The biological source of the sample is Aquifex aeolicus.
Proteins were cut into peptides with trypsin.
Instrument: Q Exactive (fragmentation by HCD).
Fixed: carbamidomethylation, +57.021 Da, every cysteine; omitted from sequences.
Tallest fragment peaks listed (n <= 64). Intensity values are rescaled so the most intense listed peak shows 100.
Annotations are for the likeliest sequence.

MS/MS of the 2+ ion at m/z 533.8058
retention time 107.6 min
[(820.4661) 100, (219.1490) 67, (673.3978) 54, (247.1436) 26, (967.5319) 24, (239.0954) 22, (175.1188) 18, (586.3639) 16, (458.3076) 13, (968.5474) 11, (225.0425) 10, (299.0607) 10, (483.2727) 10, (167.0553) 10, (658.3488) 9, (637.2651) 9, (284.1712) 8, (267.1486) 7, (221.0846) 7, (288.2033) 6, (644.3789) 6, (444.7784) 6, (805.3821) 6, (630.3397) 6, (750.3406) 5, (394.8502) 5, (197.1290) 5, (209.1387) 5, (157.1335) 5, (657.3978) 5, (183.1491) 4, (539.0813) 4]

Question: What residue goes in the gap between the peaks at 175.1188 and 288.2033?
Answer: For a gap of 113.0845, the match is leucine or isoleucine (L/I), with residue mass 113.0841.

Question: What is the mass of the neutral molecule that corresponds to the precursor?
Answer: Mass (neutral) 1065.597 Da, computed as (m/z − 1.00728) × 2.

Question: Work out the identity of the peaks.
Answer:
| m/z | ion |
|---|---|
| 175.1188 | y1 |
| 288.2033 | y2 |
| 458.3076 | y4 |
| 586.3639 | y5 |
| 673.3978 | y6 |
| 820.4661 | y7 |
| 967.5319 | y8 |
| 247.1436 | b2 |
| 219.1490 | a2 |

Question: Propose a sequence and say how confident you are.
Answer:
#1 VFFSQGILR [99%]

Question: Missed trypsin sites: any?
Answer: It has none.

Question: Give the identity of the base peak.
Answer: At m/z 820.4661: y7, corresponding to the last 7 residues (FSQGILR), charge 1+.

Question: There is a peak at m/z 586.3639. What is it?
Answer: The signal at m/z 586.3639 corresponds to y5, namely the last 5 residues (QGILR), charge 1+.